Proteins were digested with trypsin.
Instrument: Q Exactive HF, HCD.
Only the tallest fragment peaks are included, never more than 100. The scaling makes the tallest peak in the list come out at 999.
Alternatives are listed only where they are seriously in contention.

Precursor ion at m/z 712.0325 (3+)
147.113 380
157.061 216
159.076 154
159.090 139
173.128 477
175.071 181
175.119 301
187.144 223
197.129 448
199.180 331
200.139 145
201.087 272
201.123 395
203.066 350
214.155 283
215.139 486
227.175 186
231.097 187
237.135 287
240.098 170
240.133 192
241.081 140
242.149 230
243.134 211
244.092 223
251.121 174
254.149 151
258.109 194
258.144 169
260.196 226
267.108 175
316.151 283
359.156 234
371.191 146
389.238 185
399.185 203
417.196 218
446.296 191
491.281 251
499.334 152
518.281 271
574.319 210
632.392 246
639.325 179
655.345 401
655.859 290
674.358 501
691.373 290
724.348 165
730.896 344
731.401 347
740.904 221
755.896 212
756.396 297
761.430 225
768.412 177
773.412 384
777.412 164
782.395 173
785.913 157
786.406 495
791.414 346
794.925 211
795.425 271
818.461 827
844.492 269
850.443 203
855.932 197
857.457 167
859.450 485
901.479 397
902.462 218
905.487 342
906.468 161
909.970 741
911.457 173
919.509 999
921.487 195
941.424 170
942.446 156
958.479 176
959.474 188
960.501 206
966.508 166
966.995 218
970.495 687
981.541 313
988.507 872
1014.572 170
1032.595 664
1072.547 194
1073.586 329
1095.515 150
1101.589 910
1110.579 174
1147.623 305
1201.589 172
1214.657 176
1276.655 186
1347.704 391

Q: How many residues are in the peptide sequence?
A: Residues: 19.

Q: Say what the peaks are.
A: y1 (147.113), y3 (389.238), y4 (518.281), y5 (655.345), y6 (768.412), y7 (905.487), y10 (1147.623), y10^2+ (574.319), y11 (1276.655), y12 (1347.704), y12^2+ (674.358), y13^2+ (730.896), y14^2+ (794.925), y15^2+ (859.450), y16^2+ (909.970), y17^2+ (966.508), b2 (203.066), b3 (316.151), b4 (417.196), y2-H2O (258.144), y9-NH3 (1073.586), y14-H2O^2+ (785.913), y14-NH3^2+ (786.406), y15-H2O^2+ (850.443), b4-H2O (399.185), a2 (175.071), internal AEG-H2O (240.098), internal EGG (244.092), internal AEG (258.109), internal TEQ (359.156), internal EQI (371.191), y13^2+ isotope (731.401), y14^2+ isotope (795.425)

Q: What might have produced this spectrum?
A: SDLTEQIAEGGKHIHELEK, 99%

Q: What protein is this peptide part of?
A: Myosin-4 (Myh4, Q5SX39), residues 1514 to 1532 (other genes whose proteins hold it: 1).